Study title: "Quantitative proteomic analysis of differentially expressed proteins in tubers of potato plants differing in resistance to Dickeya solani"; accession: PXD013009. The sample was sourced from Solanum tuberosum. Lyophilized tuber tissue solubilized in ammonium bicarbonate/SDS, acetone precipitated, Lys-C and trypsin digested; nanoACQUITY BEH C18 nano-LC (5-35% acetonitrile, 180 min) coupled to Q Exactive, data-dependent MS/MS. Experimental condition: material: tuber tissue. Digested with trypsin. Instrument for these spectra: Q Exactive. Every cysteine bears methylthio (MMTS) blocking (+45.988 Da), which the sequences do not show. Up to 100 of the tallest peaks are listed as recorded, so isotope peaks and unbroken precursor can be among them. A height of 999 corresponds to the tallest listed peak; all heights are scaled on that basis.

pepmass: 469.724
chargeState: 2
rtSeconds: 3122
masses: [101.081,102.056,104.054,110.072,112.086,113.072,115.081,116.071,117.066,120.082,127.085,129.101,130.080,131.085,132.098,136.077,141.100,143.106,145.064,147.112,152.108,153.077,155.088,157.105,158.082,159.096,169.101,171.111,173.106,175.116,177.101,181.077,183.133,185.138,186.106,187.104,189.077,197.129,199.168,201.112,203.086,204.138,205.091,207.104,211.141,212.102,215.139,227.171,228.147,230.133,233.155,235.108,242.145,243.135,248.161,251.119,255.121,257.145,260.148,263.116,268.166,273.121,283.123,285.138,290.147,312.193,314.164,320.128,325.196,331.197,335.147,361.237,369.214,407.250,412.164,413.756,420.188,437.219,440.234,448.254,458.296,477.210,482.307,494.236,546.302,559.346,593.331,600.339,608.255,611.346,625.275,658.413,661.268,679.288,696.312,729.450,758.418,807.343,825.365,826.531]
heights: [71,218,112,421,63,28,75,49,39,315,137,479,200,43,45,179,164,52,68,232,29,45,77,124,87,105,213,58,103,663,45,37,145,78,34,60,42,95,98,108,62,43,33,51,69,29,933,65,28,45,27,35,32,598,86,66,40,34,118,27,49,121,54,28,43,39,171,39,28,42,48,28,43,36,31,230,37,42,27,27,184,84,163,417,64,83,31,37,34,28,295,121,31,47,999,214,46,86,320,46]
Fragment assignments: y1+ at 175.116, y2+ at 290.147, y3+ at 437.219, y4+ at 494.236, y5+ at 625.275, y6+ at 696.312, y7+ at 825.365, b2+ at 243.135, y2-NH3+ at 273.121, y3-NH3+ at 420.188, y4-NH3+ at 477.210, y5-NH3+ at 608.255, y6-NH3+ at 679.288, y7-H2O+ at 807.343, a2+ at 215.139, int(AM) at 203.086, E immonium at 102.056, M immonium at 104.054, R-NH3 immonium at 112.086, F immonium at 120.082
Possible sequences: {"LEAMGFDR": 0.99}
Modified residues: none
Molecular formula: C40H63N11O13S
Matched intensity: 45%
Bonds covered: 7 of 7
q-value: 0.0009
Observed mass: 937.433 Da
Likely also present: IPAVTPLTK [z=2] - y1+ at 147.112, y2+ at 248.161, y4+ at 458.296, y5+ at 559.346, y6+ at 658.413, y7+ at 729.450